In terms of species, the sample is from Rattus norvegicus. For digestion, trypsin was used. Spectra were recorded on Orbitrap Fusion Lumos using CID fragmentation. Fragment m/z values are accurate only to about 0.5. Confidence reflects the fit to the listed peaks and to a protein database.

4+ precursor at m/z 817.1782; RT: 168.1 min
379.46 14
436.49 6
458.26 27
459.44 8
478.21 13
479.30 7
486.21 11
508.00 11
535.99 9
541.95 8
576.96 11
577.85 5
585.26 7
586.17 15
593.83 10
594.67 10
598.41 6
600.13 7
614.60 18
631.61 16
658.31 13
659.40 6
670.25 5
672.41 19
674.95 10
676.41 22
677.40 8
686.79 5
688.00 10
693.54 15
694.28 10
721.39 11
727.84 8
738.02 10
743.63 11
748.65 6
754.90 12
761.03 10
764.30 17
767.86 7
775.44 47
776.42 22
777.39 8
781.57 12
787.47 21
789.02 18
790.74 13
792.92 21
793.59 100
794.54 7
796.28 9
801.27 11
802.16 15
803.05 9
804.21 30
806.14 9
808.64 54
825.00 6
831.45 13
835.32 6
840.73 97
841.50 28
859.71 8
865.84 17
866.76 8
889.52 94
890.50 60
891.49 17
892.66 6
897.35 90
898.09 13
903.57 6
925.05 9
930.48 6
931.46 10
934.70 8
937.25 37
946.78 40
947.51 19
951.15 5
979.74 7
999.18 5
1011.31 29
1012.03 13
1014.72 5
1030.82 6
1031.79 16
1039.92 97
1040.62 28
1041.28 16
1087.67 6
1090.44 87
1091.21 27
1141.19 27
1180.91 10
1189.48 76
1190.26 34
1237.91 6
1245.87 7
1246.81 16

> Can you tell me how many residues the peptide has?
It has 29 residues.

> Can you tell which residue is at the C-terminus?
It is arginine (R).

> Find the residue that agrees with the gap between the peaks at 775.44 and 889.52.
With a residue mass of 114.04, asparagine (N) matches the gap of 114.08.

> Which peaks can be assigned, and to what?
458.26: y4+, 459.44: y4+ iso1, 478.21: b2+, 508.00: y9++, 593.83: y11++, 658.31: y12++ or b4-H2O+, 672.41: y6+, 676.41: b4+, 677.40: b4+ iso1, 743.63: y14++, 775.44: b5+, 776.42: b5+ iso1, 787.47: y7+, 831.45: y24+++ or y16-H2O++, 840.73: y16++, 889.52: b6+, 890.50: b6+ iso1, 897.35: y17++, 946.78: y18++, 1011.31: y19++, 1014.72: y9+, 1039.92: y20++, 1040.62: b18++, 1087.67: b8+, 1090.44: y21++, 1189.48: y23++

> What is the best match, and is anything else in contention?
#1 [+229.1629]-TFPTVNPTTGEVIGHVAEGDRADVDLAVR [very high, 99%]

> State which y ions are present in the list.
y4, y6, y7, y9, y11, y14, y16, y17, y18, y19, y20, y21 and y23.

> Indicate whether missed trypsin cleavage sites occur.
It contains 1, located after R21.